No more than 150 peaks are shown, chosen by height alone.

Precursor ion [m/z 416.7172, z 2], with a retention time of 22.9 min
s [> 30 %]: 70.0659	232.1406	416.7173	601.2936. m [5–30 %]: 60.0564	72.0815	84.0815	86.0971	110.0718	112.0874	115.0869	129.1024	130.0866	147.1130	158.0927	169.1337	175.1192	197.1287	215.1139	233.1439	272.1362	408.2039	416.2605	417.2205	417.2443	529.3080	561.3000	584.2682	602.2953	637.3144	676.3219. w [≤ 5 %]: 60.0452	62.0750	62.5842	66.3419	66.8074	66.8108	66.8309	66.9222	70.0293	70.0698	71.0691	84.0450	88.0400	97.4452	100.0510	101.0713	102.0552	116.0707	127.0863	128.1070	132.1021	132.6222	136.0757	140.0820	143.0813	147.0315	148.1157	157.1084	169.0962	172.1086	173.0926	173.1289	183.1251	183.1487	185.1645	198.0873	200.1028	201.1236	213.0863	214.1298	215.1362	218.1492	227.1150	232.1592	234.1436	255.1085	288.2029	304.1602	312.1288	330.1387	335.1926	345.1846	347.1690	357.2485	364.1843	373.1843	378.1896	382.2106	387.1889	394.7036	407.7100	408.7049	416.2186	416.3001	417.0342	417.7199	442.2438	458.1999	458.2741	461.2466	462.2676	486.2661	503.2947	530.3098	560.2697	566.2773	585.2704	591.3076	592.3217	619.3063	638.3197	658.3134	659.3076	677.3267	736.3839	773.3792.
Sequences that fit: {"RDTIN[+0.9840]GR": "almost certain, 99%"}
Modifications: deamidation on N5 | Mass error: -0.0 ppm | Backbone bonds with an ion: 6 of 6 | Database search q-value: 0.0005 | Source protein: Spectrin alpha chain, non-erythrocytic 1 (Sptan1, P16546) | Protein positions: 1739-1745 | Observed mass: 831.420 Da | Residues the ladder does not order: none
Interpreted peaks:
| m/z | ion |
|---|---|
| 86.0971 | imm L/I |
| 88.0400 | imm D |
| 112.0874 | imm R-NH3 |
| 157.1084 | y1-H2O |
| 158.0927 | y1-NH3 |
| 175.1192 | y1 |
| 214.1298 | y2-H2O |
| 215.1139 | y2-NH3 |
| 232.1406 | y2 |
| 233.1439 | y2 iso1 |
| 255.1085 | b2-NH3 |
| 272.1362 | b2 |
| 330.1387 | y3-NH3 |
| 345.1846 | a3 |
| 347.1690 | y3 |
| 373.1843 | b3 |
| 387.1889 | TIN[+0.9840]G internal |
| 407.7100 | prec-H2O++ |
| 408.2039 | prec-NH3++ |
| 408.7049 | prec-NH3++ iso1 |
| 416.7173 | prec++ |
| 417.2205 | prec++ iso1 |
| 417.7199 | prec++ iso2 |
| 442.2438 | y4-H2O |
| 458.2741 | a4 |
| 486.2661 | b4 |
| 561.3000 | y5 |
| 584.2682 | b5-NH3 |
| 585.2704 | b5-NH3 iso1 |
| 601.2936 | b5 |
| 602.2953 | b5 iso1 |
| 658.3134 | b6 |
| 659.3076 | y6-NH3 |
| 676.3219 | y6 |
| 677.3267 | y6 iso1 |

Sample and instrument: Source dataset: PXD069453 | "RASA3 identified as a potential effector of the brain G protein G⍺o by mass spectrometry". Taxonomy: Mus musculus. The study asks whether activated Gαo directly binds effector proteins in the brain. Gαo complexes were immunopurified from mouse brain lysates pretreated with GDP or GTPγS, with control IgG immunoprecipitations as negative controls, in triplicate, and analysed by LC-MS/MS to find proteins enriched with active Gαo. Conditions of this sample: material: whole brain lysate immunoprecipitate; treatment: control IgG IP; extract: gel plug in-gel tryptic digest. The peptides come from proteins digested with trypsin. The spectra come from Q Exactive Plus, and fragmentation was by HCD.